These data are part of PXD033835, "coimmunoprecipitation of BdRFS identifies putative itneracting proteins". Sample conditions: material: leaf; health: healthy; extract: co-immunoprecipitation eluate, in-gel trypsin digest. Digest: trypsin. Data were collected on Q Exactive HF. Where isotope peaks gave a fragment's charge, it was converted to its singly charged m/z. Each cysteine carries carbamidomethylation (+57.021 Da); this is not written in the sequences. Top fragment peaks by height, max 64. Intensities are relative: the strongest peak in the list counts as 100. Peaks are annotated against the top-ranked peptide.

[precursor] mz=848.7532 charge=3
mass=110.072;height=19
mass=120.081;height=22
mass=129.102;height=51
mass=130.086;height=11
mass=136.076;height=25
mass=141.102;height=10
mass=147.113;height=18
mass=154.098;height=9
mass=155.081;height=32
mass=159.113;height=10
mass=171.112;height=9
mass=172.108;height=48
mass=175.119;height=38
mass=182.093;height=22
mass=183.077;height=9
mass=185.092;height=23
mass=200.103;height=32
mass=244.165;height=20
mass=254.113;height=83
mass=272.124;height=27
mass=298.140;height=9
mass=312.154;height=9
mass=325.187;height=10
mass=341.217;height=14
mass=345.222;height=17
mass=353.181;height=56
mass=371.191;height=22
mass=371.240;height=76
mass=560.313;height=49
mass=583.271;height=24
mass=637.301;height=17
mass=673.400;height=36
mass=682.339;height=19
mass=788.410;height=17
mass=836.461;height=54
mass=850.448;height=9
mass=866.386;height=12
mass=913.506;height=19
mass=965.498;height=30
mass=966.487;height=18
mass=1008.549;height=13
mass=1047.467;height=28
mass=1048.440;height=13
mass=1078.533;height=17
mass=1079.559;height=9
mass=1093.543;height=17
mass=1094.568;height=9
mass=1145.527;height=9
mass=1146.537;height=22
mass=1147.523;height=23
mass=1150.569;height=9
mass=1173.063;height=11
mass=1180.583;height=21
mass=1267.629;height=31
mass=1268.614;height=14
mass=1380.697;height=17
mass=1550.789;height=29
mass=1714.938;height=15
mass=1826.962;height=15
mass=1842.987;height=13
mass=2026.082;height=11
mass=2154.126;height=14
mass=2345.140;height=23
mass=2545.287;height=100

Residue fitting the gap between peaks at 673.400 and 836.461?
Delta = 163.061; match: tyrosine (Y) (residue mass 163.063).

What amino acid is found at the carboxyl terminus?
Arginine [R].

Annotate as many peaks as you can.
175.119 is y1+, 345.222 is y3+, 560.313 is y5+, 673.400 is y6+, 836.461 is y7+, 965.498 is y8+, 1093.543 is y9+, 1180.583 is y10+, 1267.629 is y11+, 1380.697 is y12+, 1550.789 is y14+, 2345.140 is y22+, 1173.063 is y22++, 200.103 is b2+, 682.339 is y12-NH3++, 182.093 is b2-H2O+, 183.077 is b2-NH3+, 1047.467 is b11-H2O+, 1048.440 is b11-NH3+, 1146.537 is b12-H2O+, 1147.523 is b12-NH3+, 172.108 is a2+, 171.112 is internal VA, 110.072 is imm H, 136.076 is imm Y

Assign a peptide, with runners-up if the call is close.
QAPMGDGTHVAVLSSQEYISQGLR
Confidence in the match: 0.99

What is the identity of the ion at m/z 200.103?
m/z 200.103 represents b2+, namely the first 2 residues (QA), charge 1+.

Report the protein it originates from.
Ribulose bisphosphate carboxylase/oxygenase activase, chloroplastic (LOC100836073, I1IJ15), residues 88 to 111.